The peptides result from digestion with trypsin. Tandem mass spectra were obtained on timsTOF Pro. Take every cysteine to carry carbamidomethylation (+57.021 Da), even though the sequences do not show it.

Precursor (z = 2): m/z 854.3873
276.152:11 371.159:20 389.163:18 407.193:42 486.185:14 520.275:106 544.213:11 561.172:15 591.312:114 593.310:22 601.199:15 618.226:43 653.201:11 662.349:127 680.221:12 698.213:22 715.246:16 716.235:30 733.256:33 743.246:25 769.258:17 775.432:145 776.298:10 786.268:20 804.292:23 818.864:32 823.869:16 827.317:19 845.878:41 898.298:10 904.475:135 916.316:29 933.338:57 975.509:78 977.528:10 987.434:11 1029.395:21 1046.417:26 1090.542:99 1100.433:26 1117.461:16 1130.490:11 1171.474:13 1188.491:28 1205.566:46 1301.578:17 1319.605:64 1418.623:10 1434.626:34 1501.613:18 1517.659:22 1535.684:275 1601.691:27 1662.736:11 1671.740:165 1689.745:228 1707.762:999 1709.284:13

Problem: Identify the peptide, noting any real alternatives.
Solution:
- ATTDNDDAELAALMEK, confident

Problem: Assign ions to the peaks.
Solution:
m/z 276.152: y2
m/z 407.193: y3
m/z 520.275: y4
m/z 591.312: y5
m/z 662.349: y6
m/z 775.432: y7
m/z 904.475: y8
m/z 975.509: y9
m/z 1090.542: y10
m/z 1205.566: y11
m/z 1319.605: y12
m/z 1434.626: y13
m/z 1535.684: y14
m/z 818.864: y15^2+
m/z 389.163: b4
m/z 618.226: b6
m/z 733.256: b7
m/z 804.292: b8
m/z 933.338: b9
m/z 1046.417: b10
m/z 1117.461: b11
m/z 1188.491: b12
m/z 1301.578: b13
m/z 1517.659: y14-H2O
m/z 486.185: b5-NH3
m/z 601.199: b6-NH3
m/z 715.246: b7-H2O
m/z 716.235: b7-NH3
m/z 916.316: b9-NH3
m/z 1029.395: b10-NH3
m/z 1100.433: b11-NH3
m/z 1171.474: b12-NH3
m/z 776.298: a8
m/z 845.878: prec-NH3^2+
m/z 1707.762: prec

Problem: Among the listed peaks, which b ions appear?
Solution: b4, b6, b7, b8, b9, b10, b11, b12 and b13.

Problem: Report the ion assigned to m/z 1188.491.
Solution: Peak m/z 1188.491 -> b12: the first 12 residues (ATTDNDDAELAA), charge 1+.

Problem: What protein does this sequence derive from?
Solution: Eukaryotic translation initiation factor 2 subunit alpha (PDIGIT_LOCUS4385, A0A9W4XSN6), residues 270 to 285.